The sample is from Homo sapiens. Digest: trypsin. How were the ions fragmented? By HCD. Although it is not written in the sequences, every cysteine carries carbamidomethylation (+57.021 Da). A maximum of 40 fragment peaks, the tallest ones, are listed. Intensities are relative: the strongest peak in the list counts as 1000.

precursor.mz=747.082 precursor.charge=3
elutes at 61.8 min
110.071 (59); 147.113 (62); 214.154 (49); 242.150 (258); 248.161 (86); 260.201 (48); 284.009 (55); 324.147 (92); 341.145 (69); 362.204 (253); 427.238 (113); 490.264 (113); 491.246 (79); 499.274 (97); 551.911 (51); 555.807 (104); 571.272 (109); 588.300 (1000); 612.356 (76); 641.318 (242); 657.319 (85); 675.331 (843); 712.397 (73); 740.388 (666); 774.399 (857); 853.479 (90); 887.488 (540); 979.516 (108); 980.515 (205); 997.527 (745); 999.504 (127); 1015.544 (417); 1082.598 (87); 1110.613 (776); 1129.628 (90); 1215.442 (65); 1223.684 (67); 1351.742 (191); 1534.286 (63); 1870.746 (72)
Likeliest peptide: HWLFGVLSGLIQIVSPENTK at M+1 [0.90]
Modifications: none
Molecular formula: C105H164N26O28
Calculated mass: 2237.2208 Da
Share of listed intensity explained: 93%
Source protein: Protein SAAL1 (SAAL1, Q96ER3)
Position in protein: 34-53
Taxon: Homo sapiens
Order not fixed by the main ion series: H1-W2, L3-G5, S8-G9
Peak labels: imm(H) = 110.07, y1 = 147.11, internal IQ-CO = 214.15, internal IQ = 242.15, y2 = 248.16, b2 = 324.15, internal PEN = 341.15, y3 = 362.20, b7++ = 427.24, b9-H2O++ = 490.26, y4 = 491.25, b9++ = 499.27, b10++ = 555.81, y5-NH3 = 571.27, y5 = 588.30, b11++ = 612.36, b5 = 641.32, y6-H2O = 657.32, y6 = 675.33, a6 = 712.40, b6 = 740.39, y7 = 774.40, b7 = 853.48, y8 = 887.49, b9-H2O = 979.52, b9-H2O isotope = 980.52, b9 = 997.53, y9 = 1015.54, b10 = 1110.61, b11 = 1223.68, b12 = 1351.74